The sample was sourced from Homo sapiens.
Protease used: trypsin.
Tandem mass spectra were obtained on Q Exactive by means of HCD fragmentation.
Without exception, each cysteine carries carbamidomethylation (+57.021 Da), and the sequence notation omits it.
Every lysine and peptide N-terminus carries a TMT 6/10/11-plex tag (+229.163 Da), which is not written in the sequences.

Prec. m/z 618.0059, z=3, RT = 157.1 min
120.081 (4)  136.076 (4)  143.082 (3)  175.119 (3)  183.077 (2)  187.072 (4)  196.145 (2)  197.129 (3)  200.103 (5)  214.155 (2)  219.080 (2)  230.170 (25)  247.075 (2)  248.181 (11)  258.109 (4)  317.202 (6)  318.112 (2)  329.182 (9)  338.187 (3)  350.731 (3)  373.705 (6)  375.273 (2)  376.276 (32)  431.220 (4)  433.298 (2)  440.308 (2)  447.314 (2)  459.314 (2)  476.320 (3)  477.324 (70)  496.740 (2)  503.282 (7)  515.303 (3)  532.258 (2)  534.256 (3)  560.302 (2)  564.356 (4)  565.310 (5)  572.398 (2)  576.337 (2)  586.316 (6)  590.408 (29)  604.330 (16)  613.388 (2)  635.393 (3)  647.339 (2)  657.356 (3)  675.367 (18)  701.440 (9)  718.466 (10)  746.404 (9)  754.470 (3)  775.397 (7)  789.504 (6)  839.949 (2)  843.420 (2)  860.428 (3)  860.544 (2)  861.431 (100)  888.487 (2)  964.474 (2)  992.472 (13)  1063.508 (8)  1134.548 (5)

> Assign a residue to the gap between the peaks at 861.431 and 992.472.
Taking the difference yields 131.041, in agreement with methionine (M), residue mass 131.040.

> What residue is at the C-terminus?
Lysine, K.

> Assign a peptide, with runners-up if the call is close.
SWTAADMAAQITK - 0.99

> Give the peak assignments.
143.082: internal AA
187.072: internal AD
200.103: internal AQ
219.080: internal DM-CO
230.170: intact tag
247.075: internal DM
258.109: internal AAD
317.202: b1
318.112: internal ADM
350.731: y4-H2O++
376.276: y1
459.314: y2-H2O
477.324: y2
503.282: b2
572.398: y3-H2O
576.337: a3
586.316: b3-H2O
590.408: y3
604.330: b3
657.356: b4-H2O
675.367: b4
701.440: y4-NH3
718.466: y4
746.404: b5
789.504: y5
843.420: b6-H2O
860.544: y6
861.431: b6
964.474: a7
992.472: b7
1063.508: b8
1134.548: b9

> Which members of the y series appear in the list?
y1, y2, y3, y4, y5 and y6.

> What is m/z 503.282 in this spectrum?
The ion b2 accounts for m/z 503.282: the first 2 residues (SW), charge 1+.